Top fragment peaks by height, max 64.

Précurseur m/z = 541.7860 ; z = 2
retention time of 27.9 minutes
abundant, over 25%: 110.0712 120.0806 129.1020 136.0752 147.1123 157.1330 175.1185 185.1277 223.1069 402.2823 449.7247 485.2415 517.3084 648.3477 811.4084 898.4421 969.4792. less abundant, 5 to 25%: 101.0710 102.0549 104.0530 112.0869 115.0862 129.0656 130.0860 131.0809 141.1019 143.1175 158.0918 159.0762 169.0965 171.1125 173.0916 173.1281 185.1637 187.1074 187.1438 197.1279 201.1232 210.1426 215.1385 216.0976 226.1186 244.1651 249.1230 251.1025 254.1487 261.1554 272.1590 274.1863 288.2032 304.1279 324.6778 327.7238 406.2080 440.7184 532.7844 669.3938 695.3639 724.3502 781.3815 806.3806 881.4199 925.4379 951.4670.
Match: LASYMDKVR - 0.99
Modified residues: none
Molecular formula: C47H79N13O14S
Calculated mass: 1081.5590 Da
Precursor error: -1.4 ppm
Matched intensity: 62%
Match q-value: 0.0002
Organism: Mus musculus
Observed mass: 1081.557 Da
Order taken from the database: none
Ion assignments: {"104.0530": "immonium M", "112.0869": "immonium R-NH3", "131.0809": "internal-AS-CO", "136.0752": "immonium Y", "157.1330": "a2+", "158.0918": "y1-NH3+", "159.0762": "internal-AS", "175.1185": "y1+", "185.1277": "b2+", "223.1069": "internal-SY-CO", "244.1651": "a3+", "251.1025": "internal-SY", "254.1487": "b3-H2O+", "272.1590": "b3+", "274.1863": "y2+", "324.6778": "y5++", "402.2823": "y3+", "406.2080": "y6++", "440.7184": "y7-H2O++", "449.7247": "y7++", "485.2415": "y8++", "517.3084": "y4+", "532.7844": "parent-H2O++", "648.3477": "y5+", "811.4084": "y6+", "881.4199": "y7-NH3+", "898.4421": "y7+", "951.4670": "y8-H2O+", "969.4792": "y8+"}

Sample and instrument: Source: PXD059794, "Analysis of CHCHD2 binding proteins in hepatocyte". The sample originates from Mus musculus. Sample details: material: primary hepatocytes; genotype: overexpression of human CHCHD2 (adenovirus); extract: co-immunoprecipitation eluate. The protease used was trypsin. Instrument for these spectra: Q Exactive HF.